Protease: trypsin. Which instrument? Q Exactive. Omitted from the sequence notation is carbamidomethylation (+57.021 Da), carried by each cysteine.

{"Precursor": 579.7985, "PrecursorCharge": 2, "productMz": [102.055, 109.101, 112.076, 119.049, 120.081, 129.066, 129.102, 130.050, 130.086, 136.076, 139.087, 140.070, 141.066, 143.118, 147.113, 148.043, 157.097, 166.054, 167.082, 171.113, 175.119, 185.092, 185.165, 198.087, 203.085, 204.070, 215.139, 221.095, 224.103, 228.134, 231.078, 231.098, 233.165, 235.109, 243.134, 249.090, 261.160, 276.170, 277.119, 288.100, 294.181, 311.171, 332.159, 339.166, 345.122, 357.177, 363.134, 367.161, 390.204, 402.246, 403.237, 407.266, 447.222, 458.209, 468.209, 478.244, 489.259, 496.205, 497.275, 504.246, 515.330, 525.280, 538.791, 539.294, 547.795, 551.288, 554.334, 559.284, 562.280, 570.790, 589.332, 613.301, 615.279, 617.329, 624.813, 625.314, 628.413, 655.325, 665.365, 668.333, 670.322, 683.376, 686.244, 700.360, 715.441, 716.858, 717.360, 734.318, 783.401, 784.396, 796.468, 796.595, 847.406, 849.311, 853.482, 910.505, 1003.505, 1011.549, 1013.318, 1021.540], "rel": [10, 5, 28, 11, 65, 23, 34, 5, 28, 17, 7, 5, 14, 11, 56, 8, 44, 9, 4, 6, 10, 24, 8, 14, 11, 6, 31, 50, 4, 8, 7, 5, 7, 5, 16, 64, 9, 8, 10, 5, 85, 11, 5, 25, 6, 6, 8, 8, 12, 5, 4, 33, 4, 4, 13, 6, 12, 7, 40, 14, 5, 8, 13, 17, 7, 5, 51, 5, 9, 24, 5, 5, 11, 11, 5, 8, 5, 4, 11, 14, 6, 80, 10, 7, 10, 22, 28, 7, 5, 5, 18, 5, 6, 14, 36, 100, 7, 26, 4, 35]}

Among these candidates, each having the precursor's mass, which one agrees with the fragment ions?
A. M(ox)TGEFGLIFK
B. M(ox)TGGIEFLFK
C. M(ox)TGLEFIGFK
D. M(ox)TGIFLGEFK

M(ox)TGGIEFLFK, listed as B. How many b and y ions match? 7 for A, 11 for B, 6 for C and 6 for D.

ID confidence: almost certain
Assignments: 102.055 [imm. E], 120.081 [imm. F], 129.102 [y1-H2O+], 130.086 [y1-NH3+], 143.118 [internal-GI-CO], 147.113 [y1+], 171.113 [internal-GI], 185.092 [b2-CH4SO+], 215.139 [internal-IE-CO], 221.095 [a2+], 228.134 [internal-GGI], 231.078 [b2-H2O+], 233.165 [internal-FL-CO], 243.134 [internal-IE], 249.090 [b2+], 261.160 [internal-FL], 276.170 [y2-H2O+], 277.119 [internal-EF], 288.100 [b3-H2O+], 294.181 [y2+], 345.122 [b4-H2O+], 357.177 [internal-GGIE], 363.134 [b4+], 390.204 [internal-IEF], 407.266 [y3+], 447.222 [internal-GIEF], 458.209 [b5-H2O+], 497.275 [y9-H2O++], 547.795 [parent-CH4SO++], 554.334 [y4+], 570.790 [parent-H2O++], 665.365 [y5-H2O+], 683.376 [y5+], 734.318 [b7-H2O+], 796.468 [y6+], 847.406 [b8-H2O+], 853.482 [y7+], 910.505 [y8+], 1011.549 [y9+]